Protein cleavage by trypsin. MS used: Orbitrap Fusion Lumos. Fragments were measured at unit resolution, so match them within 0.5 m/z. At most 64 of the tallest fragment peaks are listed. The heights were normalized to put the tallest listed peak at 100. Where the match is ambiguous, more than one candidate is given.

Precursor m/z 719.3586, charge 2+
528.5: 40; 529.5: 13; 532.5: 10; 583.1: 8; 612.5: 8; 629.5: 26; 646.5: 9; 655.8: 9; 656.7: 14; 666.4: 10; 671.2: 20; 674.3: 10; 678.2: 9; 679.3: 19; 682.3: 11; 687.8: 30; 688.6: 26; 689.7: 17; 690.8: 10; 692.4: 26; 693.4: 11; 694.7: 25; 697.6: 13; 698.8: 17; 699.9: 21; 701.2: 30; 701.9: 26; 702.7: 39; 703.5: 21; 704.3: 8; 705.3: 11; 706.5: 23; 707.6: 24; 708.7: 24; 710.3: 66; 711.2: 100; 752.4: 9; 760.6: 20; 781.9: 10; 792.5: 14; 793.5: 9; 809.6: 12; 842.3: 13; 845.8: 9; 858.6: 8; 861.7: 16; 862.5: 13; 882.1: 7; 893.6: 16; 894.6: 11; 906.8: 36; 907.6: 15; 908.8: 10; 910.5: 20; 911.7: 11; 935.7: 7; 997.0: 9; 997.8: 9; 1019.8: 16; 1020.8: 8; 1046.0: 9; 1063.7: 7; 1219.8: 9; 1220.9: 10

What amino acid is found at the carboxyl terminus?
The residue is lysine (K).

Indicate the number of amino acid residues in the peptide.
Its length is 13 residues.

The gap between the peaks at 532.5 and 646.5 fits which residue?
Gap of 114.0 observed, consistent with residue mass 114.0 for asparagine (N).

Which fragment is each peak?
y(5): 528.5
y(6): 629.5
y(7): 792.5
y(8): 906.8
y(9): 1019.8
y(11): 1219.8
b(5): 532.5
b(6): 646.5
b(7): 809.6
b(8): 910.5
y(6)-NH3: 612.5
precursor-H2O²⁺: 710.3
y(5)+i: 529.5
y(7)+i: 793.5
y(8)+i: 907.6
b(8)+i: 911.7
y(9)+i: 1020.8

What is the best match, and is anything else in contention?
  AM(+15.99)EALNYTPINGK	99%

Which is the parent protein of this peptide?
Polyadenylate-binding protein (SELMODRAFT_168822, D8R7Q0), residues 95 to 107 (shared; other genes: 1).